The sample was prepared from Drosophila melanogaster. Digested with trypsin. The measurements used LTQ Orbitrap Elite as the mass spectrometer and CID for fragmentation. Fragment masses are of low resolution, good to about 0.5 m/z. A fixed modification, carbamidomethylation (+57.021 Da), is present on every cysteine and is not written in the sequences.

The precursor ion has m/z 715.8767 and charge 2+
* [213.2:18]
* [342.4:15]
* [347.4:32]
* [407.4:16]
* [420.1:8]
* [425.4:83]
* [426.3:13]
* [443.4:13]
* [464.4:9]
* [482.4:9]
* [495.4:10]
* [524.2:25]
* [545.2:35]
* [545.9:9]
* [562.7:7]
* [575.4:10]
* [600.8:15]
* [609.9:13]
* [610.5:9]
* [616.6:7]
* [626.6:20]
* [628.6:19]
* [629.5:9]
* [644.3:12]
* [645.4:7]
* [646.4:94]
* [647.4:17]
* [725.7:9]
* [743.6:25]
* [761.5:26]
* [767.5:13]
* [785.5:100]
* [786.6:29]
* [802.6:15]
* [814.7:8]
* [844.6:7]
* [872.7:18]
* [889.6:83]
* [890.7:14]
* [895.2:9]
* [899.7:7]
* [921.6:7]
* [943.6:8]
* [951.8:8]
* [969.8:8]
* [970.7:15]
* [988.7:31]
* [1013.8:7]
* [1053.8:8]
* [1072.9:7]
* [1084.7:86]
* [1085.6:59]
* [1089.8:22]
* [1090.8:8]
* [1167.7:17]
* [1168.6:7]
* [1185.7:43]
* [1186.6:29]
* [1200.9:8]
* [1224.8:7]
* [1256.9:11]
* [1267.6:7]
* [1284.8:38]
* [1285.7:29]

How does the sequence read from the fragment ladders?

Neutral mass 1429.739 Da (precursor m/z 715.8767, 2+).

In the y series, reading runs from the C-terminus and begins at water plus a proton (19.018):
y? 347.4: +328.4 = a gap (residues unknown)
y? 646.4: +299.0 = possibly L/I + W (order not shown)
y? 802.6: +156.2 = R
y? 889.6: +87.0 = S
y? 988.7: +99.1 = V
y? 1089.8: +101.1 = T
Interval from the last y ion to the full peptide (MH+): 340.9 = a gap (residues unknown)

b fragments, read from the N-terminus, starting with one proton (1.007):
b2 213.2: +212.2 = possibly D + P, or L/I + V (order not shown)
b3 342.4: +129.2 = E
b4 443.4: +101.0 = T
b? 785.5: +342.1 = possibly R + W (order not shown)
b? 969.8: +184.3 = possibly A + L/I, or P + S (order not shown)
b? 1084.7: +114.9 = D
b? 1185.7: +101.0 = T
b? 1284.8: +99.1 = V
From the final b ion to the full peptide (MH+, water subtracted): 127.9 = K/Q

From these steps alone: [gap 212.2]ETVSR[gap 184.3]DTV(K/Q).

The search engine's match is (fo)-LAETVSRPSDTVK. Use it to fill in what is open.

(fo)-LA accounts for the 212.2 gap (calc. 212.116).
PS accounts for the 184.3 gap (calc. 184.085).
Its calculated mass is 1429.741 Da, and the precursor gives 1429.739.

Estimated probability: 90%
Fragment ions:
b2	213.2
b3	342.4
y3	347.4
b4-H2O	425.4
b4-H2O M+1	426.3
b4	443.4
y10^2	545.2
y11^2	609.9
y6	646.4
y6 M+1	647.4
b7-H2O	767.5
b7	785.5
b7 M+1	786.6
y7	802.6
y8	889.6
y8 M+1	890.7
b9-H2O	951.8
b9	969.8
y9-H2O	970.7
y9	988.7
b10	1084.7
b10 M+1	1085.6
y10	1089.8
y10 M+1	1090.8
b11-H2O	1167.7
b11	1185.7
b11 M+1	1186.6
b12-NH3	1267.6
b12	1284.8
b12 M+1	1285.7